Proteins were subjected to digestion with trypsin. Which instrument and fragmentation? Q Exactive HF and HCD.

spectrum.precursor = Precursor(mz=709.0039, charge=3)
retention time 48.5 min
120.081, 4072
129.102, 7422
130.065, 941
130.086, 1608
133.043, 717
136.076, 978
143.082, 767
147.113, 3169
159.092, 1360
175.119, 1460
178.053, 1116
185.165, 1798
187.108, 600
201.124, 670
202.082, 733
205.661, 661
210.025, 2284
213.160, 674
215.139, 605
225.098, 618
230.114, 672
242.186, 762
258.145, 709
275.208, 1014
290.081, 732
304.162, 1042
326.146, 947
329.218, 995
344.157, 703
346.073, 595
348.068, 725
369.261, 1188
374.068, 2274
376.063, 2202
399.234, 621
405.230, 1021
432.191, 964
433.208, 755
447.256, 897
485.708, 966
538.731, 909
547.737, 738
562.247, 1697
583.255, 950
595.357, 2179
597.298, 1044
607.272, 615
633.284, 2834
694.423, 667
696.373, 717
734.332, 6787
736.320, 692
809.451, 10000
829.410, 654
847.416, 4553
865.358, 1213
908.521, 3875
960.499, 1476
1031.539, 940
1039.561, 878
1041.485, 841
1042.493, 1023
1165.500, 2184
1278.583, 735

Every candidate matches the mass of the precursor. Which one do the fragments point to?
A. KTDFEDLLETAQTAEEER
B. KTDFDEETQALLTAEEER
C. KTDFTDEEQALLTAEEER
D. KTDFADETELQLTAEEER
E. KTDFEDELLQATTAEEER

Chosen: B (KTDFDEETQALLTAEEER). In terms of matched b and y ions, the counts are 7 for A, 16 for B, 13 for C, 8 for D and 8 for E.

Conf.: very strong
Fragment matches: 734.332 = y6, 847.416 = y7, 120.081 = Imm-F, 633.284 = y5, 1165.500 = b10, 562.247 = y4, 960.499 = y8, 175.119 = y1, 865.358 = b7, 304.162 = y2, 583.255 = b10++, 1031.539 = y9, 538.731 = b9-H2O++, 433.208 = y3, 547.737 = b9++, 1278.583 = b11, 736.320 = b6, 829.410 = y7-H2O, 607.272 = b5